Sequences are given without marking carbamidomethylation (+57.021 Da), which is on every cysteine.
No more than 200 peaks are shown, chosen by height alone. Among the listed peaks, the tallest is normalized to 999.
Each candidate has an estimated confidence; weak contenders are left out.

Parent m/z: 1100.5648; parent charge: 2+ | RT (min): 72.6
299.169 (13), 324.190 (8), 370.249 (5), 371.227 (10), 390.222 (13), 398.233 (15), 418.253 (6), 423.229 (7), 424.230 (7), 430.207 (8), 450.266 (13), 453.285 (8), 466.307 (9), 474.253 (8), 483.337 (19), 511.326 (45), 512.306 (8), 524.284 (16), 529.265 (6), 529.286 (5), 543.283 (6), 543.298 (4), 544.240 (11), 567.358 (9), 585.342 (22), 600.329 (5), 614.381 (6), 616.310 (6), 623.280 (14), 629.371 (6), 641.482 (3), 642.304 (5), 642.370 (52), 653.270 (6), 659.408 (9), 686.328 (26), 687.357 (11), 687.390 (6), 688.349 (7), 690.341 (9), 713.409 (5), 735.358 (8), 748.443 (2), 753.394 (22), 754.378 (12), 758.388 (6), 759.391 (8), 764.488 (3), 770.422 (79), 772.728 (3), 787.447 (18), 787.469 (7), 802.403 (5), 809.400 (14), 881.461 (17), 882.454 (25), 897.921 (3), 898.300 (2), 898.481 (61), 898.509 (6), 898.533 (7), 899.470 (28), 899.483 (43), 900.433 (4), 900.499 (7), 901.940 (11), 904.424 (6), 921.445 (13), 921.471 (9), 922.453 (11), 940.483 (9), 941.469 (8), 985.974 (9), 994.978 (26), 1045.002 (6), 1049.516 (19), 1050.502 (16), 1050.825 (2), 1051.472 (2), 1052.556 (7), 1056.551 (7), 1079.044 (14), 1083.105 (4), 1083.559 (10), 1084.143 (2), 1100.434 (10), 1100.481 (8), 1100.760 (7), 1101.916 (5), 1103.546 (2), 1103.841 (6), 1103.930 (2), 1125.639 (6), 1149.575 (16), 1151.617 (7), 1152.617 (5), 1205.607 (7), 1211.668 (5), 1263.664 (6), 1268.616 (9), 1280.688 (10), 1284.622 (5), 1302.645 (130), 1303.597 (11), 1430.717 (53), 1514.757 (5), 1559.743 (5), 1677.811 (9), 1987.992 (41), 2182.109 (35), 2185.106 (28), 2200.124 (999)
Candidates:
- VIGQIMQQPGVQYAYTTFR (0.99)
Modified residues: none | Elemental formula: C100H154N26O28S | Precursor mass error: +0.2 ppm | Cleavages seen: 14 of 18 | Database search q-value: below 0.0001 | Residues whose order the peaks leave open: V1-I2, G3-Q4, T17-R19
Peak identities:
423.23	y3
524.28	y4
687.36	y5
758.39	y6
921.45	y7
1049.52	y8
1205.61	y10
1302.65	y11
1430.72	y12
901.94	y15^2+
1987.99	y17
398.23	b4
511.33	b5
642.37	b6
770.42	b7
898.48	b8
1052.56	b10
1151.62	b11
904.42	y7-NH3
1284.62	y11-H2O
985.97	y17-NH3^2+
753.39	b7-NH3
881.46	b8-NH3
370.25	a4
2200.12	prec
299.17	internal IGQ
616.31	internal PGVQYA
922.45	y7 13C
1152.62	b11 13C

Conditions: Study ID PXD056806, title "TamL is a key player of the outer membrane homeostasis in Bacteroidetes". Organism of origin: Flavobacterium johnsoniae. Experimental condition: medium: CYE medium. Peptides were produced with trypsin as the protease. Analysis was carried out on timsTOF Pro.